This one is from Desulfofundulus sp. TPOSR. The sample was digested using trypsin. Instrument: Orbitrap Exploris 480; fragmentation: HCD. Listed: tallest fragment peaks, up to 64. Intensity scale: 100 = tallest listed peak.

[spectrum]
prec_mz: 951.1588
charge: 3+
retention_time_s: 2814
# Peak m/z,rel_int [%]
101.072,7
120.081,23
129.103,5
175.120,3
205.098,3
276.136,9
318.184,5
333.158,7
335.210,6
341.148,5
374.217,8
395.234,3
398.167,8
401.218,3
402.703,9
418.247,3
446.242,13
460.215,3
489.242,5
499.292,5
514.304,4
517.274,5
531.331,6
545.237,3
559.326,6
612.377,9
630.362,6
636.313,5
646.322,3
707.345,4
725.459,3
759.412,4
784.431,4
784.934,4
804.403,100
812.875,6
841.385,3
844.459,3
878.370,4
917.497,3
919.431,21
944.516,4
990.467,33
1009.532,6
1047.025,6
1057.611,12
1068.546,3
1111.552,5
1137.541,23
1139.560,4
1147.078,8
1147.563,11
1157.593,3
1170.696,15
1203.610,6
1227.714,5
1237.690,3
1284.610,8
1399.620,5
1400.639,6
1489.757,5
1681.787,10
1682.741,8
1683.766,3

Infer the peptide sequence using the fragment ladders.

The neutral mass of the precursor (m/z 951.1588, 3+) is 2850.455 Da.

With water plus a proton (19.018) as the starting point, the y ladder from the C-terminus reads:
y1 175.120: +156.102 = R
y3 374.217: +199.097 = perhaps A + Q (order unknown)
y4 489.242: +115.025 = D
y5 636.313: +147.071 = F
y6 707.345: +71.032 = A
y7 804.403: +97.058 = P
y8 919.431: +115.028 = D
y9 990.467: +71.036 = A
y10 1137.541: +147.074 = F
y11 1284.610: +147.069 = F
y12 1399.620: +115.010 = D
Delta (MH+ - last y): 1451.84 = a gap that this step does not resolve

b series, N-terminal residue first, counted from a proton (1.007):
b ion 318.184: +317.177 = a gap that this step does not resolve
b ion 446.242: +128.058 = Q
b ion 559.326: +113.084 = L/I
b ion 630.362: +71.036 = A
b ion 759.412: +129.050 = E
b ion 944.516: +185.104 = perhaps G + K (order unknown)
b ion 1057.611: +113.095 = L/I
b ion 1170.696: +113.085 = L/I
b ion 1227.714: +57.018 = G

The complement of y 1399.620 lies 225.14 from b 1227.714: perhaps K + P (order unknown)

These singly charged ions give only part of the sequence: <317.177>QLAE<185.104>LLG<225.14>DFFADPAFD<199.097>R. Each L may be isoleucine.

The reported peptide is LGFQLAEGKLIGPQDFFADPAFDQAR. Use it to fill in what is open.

Gap 317.177 -> LGF (317.174)
Gap 185.104 -> GK (185.116)
Gap 225.14 -> PQ (225.111)
Gap 199.097 -> QA (199.096)
Whole peptide: calculated 2850.434 Da, measured 2850.455.

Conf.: firm, 99%
What each peak is: 101.072 -> imm Q; 120.081 -> imm F; 175.120 -> y1; 205.098 -> internal GF; 276.136 -> internal FQ; 318.184 -> b3; 333.158 -> internal GFQ; 341.148 -> internal PQD; 374.217 -> y3; 398.167 -> internal GPQD; 402.703 -> y7++; 418.247 -> a4; 446.242 -> b4; 460.215 -> y8++; 489.242 -> y4; 531.331 -> a5; 559.326 -> b5; 630.362 -> b6; 636.313 -> y5; 707.345 -> y6; 759.412 -> b7; 784.431 -> b15++; 784.934 -> b15++ isotope; 804.403 -> y7; 812.875 -> y14++; 841.385 -> y15++; 919.431 -> y8; 944.516 -> b9; 990.467 -> y9; 1047.025 -> y19++; 1057.611 -> b10; 1111.552 -> y20++; 1137.541 -> y10; 1147.078 -> y21++; 1170.696 -> b11; 1203.610 -> y22++; 1227.714 -> b12; 1284.610 -> y11; 1399.620 -> y12; 1681.787 -> y15